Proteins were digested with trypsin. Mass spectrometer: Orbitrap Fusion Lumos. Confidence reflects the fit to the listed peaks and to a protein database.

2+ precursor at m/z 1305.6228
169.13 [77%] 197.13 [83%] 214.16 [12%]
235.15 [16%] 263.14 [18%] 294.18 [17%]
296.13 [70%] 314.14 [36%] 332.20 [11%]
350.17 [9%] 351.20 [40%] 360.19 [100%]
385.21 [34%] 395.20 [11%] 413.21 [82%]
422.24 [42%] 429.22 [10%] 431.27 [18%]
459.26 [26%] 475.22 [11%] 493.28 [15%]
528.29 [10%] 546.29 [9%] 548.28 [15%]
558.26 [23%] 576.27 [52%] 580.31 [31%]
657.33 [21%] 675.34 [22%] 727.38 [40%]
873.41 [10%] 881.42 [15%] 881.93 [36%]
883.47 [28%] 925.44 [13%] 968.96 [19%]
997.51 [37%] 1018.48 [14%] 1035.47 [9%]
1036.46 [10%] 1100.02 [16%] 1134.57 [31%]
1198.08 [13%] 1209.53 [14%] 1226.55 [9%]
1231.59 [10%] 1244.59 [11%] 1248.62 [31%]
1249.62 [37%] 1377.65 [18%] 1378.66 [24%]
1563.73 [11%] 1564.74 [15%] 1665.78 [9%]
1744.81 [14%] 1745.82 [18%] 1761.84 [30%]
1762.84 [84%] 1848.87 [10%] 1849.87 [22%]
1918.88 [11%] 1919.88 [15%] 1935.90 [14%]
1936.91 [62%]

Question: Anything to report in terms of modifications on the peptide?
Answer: No, none to report.

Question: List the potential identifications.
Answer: DTPVYVSSPTWENHNGVFSAAGFK
Match confidence: confident

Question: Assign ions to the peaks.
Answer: 360.19 = int PVY, 197.13 = int PV, 413.21 = b4, 169.13 = int PV-CO, 296.13 = b3-H2O, 576.27 = b5, 422.24 = y4, 351.20 = y3, 727.38 = y7, 1249.62 = y12 iso1, 997.51 = y10, 314.14 = b3, 385.21 = a4, 580.31 = y6, 1134.57 = y11, 1248.62 = y12, 1761.84 = y16, 883.47 = y9, 459.26 = int PVYV, 1378.66 = y13 iso1, 558.26 = b5-H2O, 675.34 = b6, 657.33 = b6-H2O, 1745.82 = y16-NH3 iso1, 1377.65 = y13, 263.14 = int VY, 294.18 = y2, 235.15 = int VY-CO, 1564.74 = y14 iso1, 1919.88 = y18-NH3 iso1, 493.28 = y5, 881.42 = y16++, 548.28 = a5, 1935.90 = y18, 1744.81 = y16-NH3, 1563.73 = y14, 395.20 = b4-H2O, 1918.88 = y18-NH3, 1231.59 = y12-NH3, 1848.87 = y17, 546.29 = int PVYVS, 350.17 = int YVS

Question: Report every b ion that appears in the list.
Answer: b3, b4, b5 and b6.

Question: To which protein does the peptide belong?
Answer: Aspartate aminotransferase (GOT1, A0A6J2D9P4), residues 131 to 154.